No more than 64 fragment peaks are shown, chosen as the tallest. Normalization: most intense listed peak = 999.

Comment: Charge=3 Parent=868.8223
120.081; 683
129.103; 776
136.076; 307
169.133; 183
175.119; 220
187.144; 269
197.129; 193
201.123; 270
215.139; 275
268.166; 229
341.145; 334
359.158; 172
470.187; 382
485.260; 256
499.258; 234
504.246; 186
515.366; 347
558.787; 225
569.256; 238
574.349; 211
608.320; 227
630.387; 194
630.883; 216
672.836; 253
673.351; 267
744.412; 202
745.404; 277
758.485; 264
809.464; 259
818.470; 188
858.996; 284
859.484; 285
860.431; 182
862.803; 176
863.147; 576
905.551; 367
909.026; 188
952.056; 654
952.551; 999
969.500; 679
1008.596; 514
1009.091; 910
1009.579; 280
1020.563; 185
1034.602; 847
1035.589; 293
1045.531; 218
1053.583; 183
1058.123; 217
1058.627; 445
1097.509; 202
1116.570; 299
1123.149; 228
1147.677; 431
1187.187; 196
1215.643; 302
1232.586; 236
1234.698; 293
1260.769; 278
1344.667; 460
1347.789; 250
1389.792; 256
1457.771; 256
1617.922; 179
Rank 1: NRIDELLDFVELLEFKDKIVR
Estimated probability: 99%
Molecular formula: C119H194N30O35; Matched intensity: 45%; Bond coverage: 12 of 20; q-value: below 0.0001; Measured neutral mass: 2603.445 Da
Peaks accounted for: immonium F (120.081), y1 (175.119), b8++ (485.260), b4 (499.258), y4 (515.366), b9++ (558.787), y9++ (574.349), b10++ (608.320), y5 (630.387), y10++ (630.883), b11++ (672.836), y6 (758.485), y13-H2O++ (809.464), y13++ (818.470), p-H2O+++ (862.803), p-NH3+++ (863.147), y7 (905.551), b8 (969.500), y8 (1034.602), b17++ (1045.531), y17++ (1053.583), b9 (1116.570), y9 (1147.677), b10 (1215.643), y10 (1260.769), b11 (1344.667), y11 (1389.792), b12 (1457.771), y13-H2O (1617.922)

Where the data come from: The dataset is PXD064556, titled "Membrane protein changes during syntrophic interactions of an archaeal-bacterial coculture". The study covers Nitratidesulfovibrio vulgaris str. Hildenborough and Methanococcus maripaludis S2. The sample: treatment: monoculture; material: whole cells; medium: CCMA medium, anaerobic, 37 °C; time: stationary phase. Digestion protease: trypsin. The instrument was Orbitrap Exploris 480, and the fragmentation method was HCD.